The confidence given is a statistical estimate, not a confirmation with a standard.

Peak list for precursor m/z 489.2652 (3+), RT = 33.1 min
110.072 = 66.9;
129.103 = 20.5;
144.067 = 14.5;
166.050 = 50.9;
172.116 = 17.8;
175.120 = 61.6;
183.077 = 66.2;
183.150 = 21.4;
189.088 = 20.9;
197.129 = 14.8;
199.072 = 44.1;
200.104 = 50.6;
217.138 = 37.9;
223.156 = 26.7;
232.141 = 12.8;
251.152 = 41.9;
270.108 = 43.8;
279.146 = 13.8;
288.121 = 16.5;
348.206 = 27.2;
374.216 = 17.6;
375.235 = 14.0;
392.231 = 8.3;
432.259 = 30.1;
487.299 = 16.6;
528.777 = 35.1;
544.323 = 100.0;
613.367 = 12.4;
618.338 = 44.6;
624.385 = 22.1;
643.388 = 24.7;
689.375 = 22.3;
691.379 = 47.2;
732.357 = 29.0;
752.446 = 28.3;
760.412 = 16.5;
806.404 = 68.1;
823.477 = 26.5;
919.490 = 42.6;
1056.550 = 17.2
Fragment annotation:
175.120 → y1
375.235 → y3
691.379 → y6
806.404 → y7
919.490 → y8
1056.550 → y9
528.777 → y9²⁺
200.104 → b2
183.077 → b2-NH3
279.146 → b3-H2O
392.231 → b4-H2O
348.206 → int PIH
110.072 → Imm-H
Best match: AQPIHLDSTQLSR, 0.99
Theoretical neutral mass: 1464.7685 Da
Precursor mass error: +3.6 ppm
Matched intensity: 40%
Bonds covered: 7 of 12
Protein match: Kinetochore protein Spc24 (SPC24, Q8NBT2)
Residues: 170-182
Order not shown by the fragments: A1-Q2, P3-I4, S8-Q10, L11-S12

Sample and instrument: The specimen is from Homo sapiens. The experiment used HCD for fragmentation.